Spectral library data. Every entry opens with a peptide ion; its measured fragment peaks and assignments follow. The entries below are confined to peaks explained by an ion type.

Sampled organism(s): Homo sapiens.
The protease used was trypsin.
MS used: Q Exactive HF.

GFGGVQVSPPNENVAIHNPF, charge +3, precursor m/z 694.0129
110.072 58 H immonium
120.081 79 F immonium
177.102 62 a2
205.097 32 b2
214.118 19 internal-GGV
245.128 54 y2-H2O
262.119 16 b3
263.139 100 y2
284.161 14 internal-VSP
285.156 15 internal-GVQ
309.156 29 internal-PPN
319.140 24 b4
322.188 40 internal-AIH
365.192 23 internal-IHN
377.182 25 y3
390.215 41 a5
418.208 26 b5
436.230 53 internal-AIHN
438.198 34 internal-PPNE
514.241 41 y4
529.238 17 b6-NH3
546.263 16 b6
552.241 42 internal-PPNEN
627.326 24 y5
645.335 22 b7
651.310 25 internal-PPNENV
674.836 20 y12^2+
698.362 33 y6
714.357 19 b8-H2O
732.368 20 b8
Match probability: 0.99

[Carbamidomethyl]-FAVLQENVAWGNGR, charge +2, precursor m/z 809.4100
112.087 1 R-NH3 immonium
120.081 5 F immonium
143.118 3 internal-AV-CO
159.092 3 W immonium
171.112 1 internal-AV
175.119 5 y1
177.102 56 a1
185.165 4 internal-VL-CO
213.160 2 internal-VL
232.140 3 y2
242.150 5 internal-LQ
248.139 73 a2
258.109 2 internal-QE
276.134 100 b2
341.219 1 internal-VLQ
346.183 2 y3
347.208 3 a3
372.152 1 internal-QEN
375.203 42 b3
386.179 1 y4-NH3
403.205 19 y4
488.286 5 b4
572.260 4 y5-NH3
589.284 16 y5
616.344 2 b5
643.294 3 y6-NH3
660.321 24 y6
745.389 3 b6
759.388 8 y7
856.408 1 y8-NH3
859.430 1 b7
873.432 23 y8
958.500 3 b8
984.466 3 y9-H2O
985.452 4 y9-NH3
1002.475 25 y9
1112.526 3 y10-H2O
1113.509 10 y10-NH3
1130.533 33 y10
1226.587 5 y11-NH3
1243.617 43 y11
1325.659 3 y12-NH3
1342.687 26 y12
1413.720 4 y13
Match probability: 0.90

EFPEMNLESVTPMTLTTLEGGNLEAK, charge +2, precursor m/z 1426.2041
199.108 25 internal-TP
200.140 7 y2-H2O
227.103 88 internal-PE
329.182 6 y3-H2O
347.194 8 y3
356.162 16 b3-H2O
357.178 7 internal-NLE
358.144 46 internal-PEM
460.278 7 y4
472.187 76 internal-PEMN
485.204 39 b4-H2O
574.320 9 y5
585.271 51 internal-PEMNL
631.344 18 y6
688.364 71 y7
714.315 43 internal-PEMNLE
730.289 6 b6-H2O
731.277 15 b6-NH3
748.304 6 b6
817.410 41 y8
843.371 45 b7-H2O
861.385 15 b7
930.496 9 y9
1031.542 24 y10
1132.587 30 y11
1245.675 21 y12
1557.793 7 y15-NH3
1574.814 100 y15
1675.864 59 y16
1774.918 8 y17
1861.966 17 y18
1991.006 9 y19
Match probability: 0.90

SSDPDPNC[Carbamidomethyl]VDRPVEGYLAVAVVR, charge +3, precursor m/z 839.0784
136.076 11 Y immonium
147.077 5 a2
157.061 17 b2-H2O
175.072 7 b2
175.119 13 y1
185.092 16 internal-DP-CO
197.129 9 internal-PV
212.103 10 internal-PN
213.087 30 internal-DP
270.182 3 internal-VAV
272.088 22 b3-H2O
290.098 11 b3
328.114 13 internal-DPD
444.294 10 y4
543.363 13 y5
614.400 20 y6
714.922 16 y13^2+
727.483 12 y7
742.720 4 y20^3+
772.436 6 y14^2+
772.937 7 y14^2+ isotope
821.971 6 y15^2+
890.550 3 y8
901.987 15 y16^2+
947.571 12 y9
959.005 13 y17^2+
999.023 5 y18-NH3^2+
1007.532 100 y18^2+
1065.042 10 y19^2+
1076.611 7 y10
1113.573 16 y20^2+
1272.736 6 y12
Match probability: 0.99

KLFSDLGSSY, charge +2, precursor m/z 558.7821
120.081 32 F immonium
136.076 100 Y immonium
143.118 6 internal-LG-CO
157.060 3 internal-SS-H2O
171.113 6 internal-LG
175.071 4 internal-SS
182.081 77 y1
201.123 7 internal-DL-CO
229.118 7 internal-DL
235.108 3 internal-FS
242.186 3 b2
251.102 11 y2-H2O
269.113 34 y2
332.124 2 internal-FSD-H2O
350.135 10 internal-FSD
371.244 7 b3-H2O
373.172 3 internal-SDLG
389.254 9 b3
395.156 3 y4-H2O
463.218 4 internal-LFSD
476.287 3 b4
573.302 3 b5-H2O
591.314 21 b5
704.398 9 b6
761.416 7 b7
830.441 13 b8-H2O
848.450 7 b8
917.474 3 b9-H2O
935.487 6 b9
Match probability: 0.99

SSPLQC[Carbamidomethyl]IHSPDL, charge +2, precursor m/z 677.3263
110.072 17 H immonium
132.102 6 y1
147.076 30 a2
157.097 10 internal-SP-CO
175.071 17 b2
183.149 100 internal-PL-CO
185.092 15 internal-SP
211.144 38 internal-PL
213.087 29 internal-PD
225.098 24 internal-HS
247.129 7 y2
254.114 26 b3-H2O
272.124 13 b3
300.119 14 internal-SPD
338.183 10 internal-IHS
339.202 32 internal-PLQ
344.181 62 y3
402.182 7 internal-LQC[Carbamidomethyl]
411.179 14 internal-C[Carbamidomethyl]IH
431.214 27 y4
498.213 22 internal-C[Carbamidomethyl]IHS
499.230 10 internal-PLQC[Carbamidomethyl]
539.240 8 internal-QC[Carbamidomethyl]IH
550.262 17 y5-H2O
568.273 31 y5
581.291 12 y10-H2O^2+
590.296 19 y10^2+
612.317 11 internal-PLQC[Carbamidomethyl]I
681.356 8 y6
749.377 24 internal-PLQC[Carbamidomethyl]IH
823.377 12 y7-H2O
841.387 28 y7
951.437 28 y8-H2O
952.422 34 y8-NH3
969.447 20 y8
1064.516 9 y9-H2O
1082.536 17 y9
1179.581 11 y10
Match probability: 0.99